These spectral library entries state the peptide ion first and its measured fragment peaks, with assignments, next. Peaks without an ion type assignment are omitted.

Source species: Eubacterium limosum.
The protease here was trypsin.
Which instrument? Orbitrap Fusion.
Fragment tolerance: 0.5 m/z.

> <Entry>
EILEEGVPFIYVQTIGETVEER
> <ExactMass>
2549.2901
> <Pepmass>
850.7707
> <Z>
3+
# Peak m/z|I(rel)|annotation
433.24|18|y3
532.33|21|y4
614.31|7|b5
633.43|19|y5
695.67|7|b12^2
752.43|24|b7-H2O
753.43|7|b7-H2O 13C
762.37|25|y6
770.40|69|b7
771.36|26|b7 13C
810.07|22|b14^2
819.42|100|y7
820.46|35|y7 13C
857.67|30|b15-H2O^2
882.13|39|y15-H2O^2
891.18|55|y15^2
895.06|7|b16^2
932.49|14|y8
969.01|9|y17^2
1010.23|18|b18^2
1014.58|7|b9
1033.61|21|y9 or y18^2
1050.73|39|b19-H2O^2
1059.79|12|b19^2
1124.12|7|b20^2
1127.59|14|b10
1161.71|11|y10
1290.65|7|b11
1389.81|8|b12
END
How sure: 99%

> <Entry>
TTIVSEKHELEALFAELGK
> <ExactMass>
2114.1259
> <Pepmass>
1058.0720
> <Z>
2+
# Peak m/z|I(rel)|annotation
742.90|17|y13^2
848.50|26|y8
878.45|29|b8-H2O
977.54|21|y9
1025.29|44|b9
1049.17|81|prec-H2O^2
1219.53|20|y11
1338.56|27|b12
1356.67|100|y12
1357.66|66|y12 13C
1451.67|30|b13
1484.72|39|y13
1485.70|15|y13 13C
1598.76|18|b14
1599.77|16|b14 13C
1669.85|19|b15
1670.94|17|b15 13C
1700.77|34|y15
1798.79|19|b16
1799.75|18|b16 13C
END
How sure: 99%

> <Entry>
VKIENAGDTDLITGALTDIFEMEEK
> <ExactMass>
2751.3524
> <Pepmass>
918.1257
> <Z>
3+
# Peak m/z|I(rel)|annotation
387.23|13|y3-H2O
405.11|26|y3
536.24|17|y4
647.33|21|y5-H2O
665.20|38|y5
685.71|20|b13^2
714.64|15|b14^2
750.00|75|b15^2
806.59|100|b16^2
812.37|65|y6
813.44|18|y6 13C
856.96|50|b17^2
971.21|64|b19^2
1035.75|28|b20-H2O^2
1040.43|79|y8
1041.41|28|y8 13C
1044.79|58|b20^2
1109.29|70|b21^2
1141.51|85|y9
1142.45|60|y9 13C
1174.73|83|b22^2
1236.57|14|y10-H2O
1239.23|75|b23^2
1269.65|13|b12
1303.85|40|b24^2
END
How sure: 99%

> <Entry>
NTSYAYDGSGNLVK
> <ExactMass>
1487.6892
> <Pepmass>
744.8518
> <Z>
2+
# Peak m/z|I(rel)|annotation
216.18|7|b2
448.25|15|b4-H2O
473.31|7|y4
519.28|13|b5-H2O
530.55|6|y5
537.39|12|b5
674.41|17|y7
682.46|10|b6-H2O
700.31|11|b6
736.12|100|prec-H2O^2
789.35|37|y8
790.49|15|y8 13C
815.39|15|b7
952.54|51|y9
953.38|20|y9 13C
998.40|7|b10-H2O
1023.59|36|y10
1024.62|28|y10 13C
1186.71|15|y11
1187.64|10|y11 13C
1243.72|11|b12
1273.73|30|y12
1274.64|15|y12 13C
1342.69|15|b13
1343.53|10|b13 13C
END
How sure: 99%

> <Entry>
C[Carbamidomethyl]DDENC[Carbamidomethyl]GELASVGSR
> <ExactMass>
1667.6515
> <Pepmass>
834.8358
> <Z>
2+
# Peak m/z|I(rel)|annotation
319.18|23|y3
418.23|26|y4
505.30|100|y5
576.25|37|y6
689.36|41|y7
801.41|21|y8-NH3
875.44|45|y9
980.28|27|b8
1147.37|42|b10-NH3
1148.24|15|b10-NH3 13C
1149.48|29|y11
1164.31|54|b10
1165.31|23|b10 13C
1233.42|26|b11-H2O
1251.38|17|b11
1350.52|29|b12
END
How sure: 99%

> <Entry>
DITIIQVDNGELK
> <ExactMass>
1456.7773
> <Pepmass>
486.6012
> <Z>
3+
# Peak m/z|I(rel)|annotation
201.04|25|a2
229.22|18|b2
342.79|42|b6^2
371.26|8|y3-H2O
387.81|24|y7^2
392.29|27|b7^2
443.24|15|b4
444.31|5|b4 13C
446.31|8|y4
451.79|48|y8^2
480.73|10|prec-H2O^3
508.28|5|y9^2
535.26|4|b10^2
556.32|21|b5
557.49|5|b5 13C
564.92|3|y10^2
606.45|13|y11-H2O^2
615.46|100|y11^2
675.28|26|y6
676.38|13|y6 13C
684.32|11|b6
685.37|5|b6 13C
774.29|27|y7
775.38|7|y7 13C
898.55|4|b8
END
How sure: 99%